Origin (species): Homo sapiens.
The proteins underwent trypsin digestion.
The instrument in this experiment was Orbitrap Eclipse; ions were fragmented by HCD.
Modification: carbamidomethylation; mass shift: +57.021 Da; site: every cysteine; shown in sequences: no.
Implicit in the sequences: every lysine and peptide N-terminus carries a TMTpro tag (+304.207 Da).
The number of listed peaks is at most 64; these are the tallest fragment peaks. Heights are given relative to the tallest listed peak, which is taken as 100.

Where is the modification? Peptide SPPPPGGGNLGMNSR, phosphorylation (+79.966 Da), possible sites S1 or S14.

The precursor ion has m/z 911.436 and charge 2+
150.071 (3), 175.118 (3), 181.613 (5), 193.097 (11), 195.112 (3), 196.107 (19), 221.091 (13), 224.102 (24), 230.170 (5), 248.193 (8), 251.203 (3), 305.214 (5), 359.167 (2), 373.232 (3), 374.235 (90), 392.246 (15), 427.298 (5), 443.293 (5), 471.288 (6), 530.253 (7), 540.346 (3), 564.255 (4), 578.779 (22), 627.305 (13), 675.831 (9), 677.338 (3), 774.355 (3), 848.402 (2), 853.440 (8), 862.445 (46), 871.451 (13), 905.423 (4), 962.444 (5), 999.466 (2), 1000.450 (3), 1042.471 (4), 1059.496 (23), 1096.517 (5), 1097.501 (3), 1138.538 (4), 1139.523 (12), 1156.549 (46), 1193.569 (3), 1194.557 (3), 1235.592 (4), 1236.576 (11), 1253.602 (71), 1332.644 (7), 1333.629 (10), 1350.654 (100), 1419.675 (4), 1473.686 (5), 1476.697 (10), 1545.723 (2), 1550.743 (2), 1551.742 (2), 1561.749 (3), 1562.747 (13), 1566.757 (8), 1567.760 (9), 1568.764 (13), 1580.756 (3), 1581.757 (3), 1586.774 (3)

y12 at 1156.549, y13 at 1253.602 and y14 at 1350.654: consistent with S1, not with S14. The site is S1, and the peptide is written S[Phospho]PPPPGGGNLGMNSR.

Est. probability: 0.99
Peak labels: {"y1": 175.118, "internal-PP": 195.112, "whole tag": 305.214, "y3-NH3": 359.167, "b2-H3PO4": 471.288, "y11++": 530.253, "y5": 564.255, "y12++": 578.779, "y13++": 627.305, "y14++": 675.831, "y6": 677.338, "y7-NH3": 774.355, "y8": 848.402, "prec-H3PO4++": 862.445, "y9": 905.423, "y10": 962.444, "y11-NH3": 1042.471, "y11": 1059.496, "y12-H2O": 1138.538, "y12-NH3": 1139.523, "y12": 1156.549, "y13-H2O": 1235.592, "y13-NH3": 1236.576, "y13": 1253.602, "y14-H2O": 1332.644, "y14-NH3": 1333.629, "y14": 1350.654}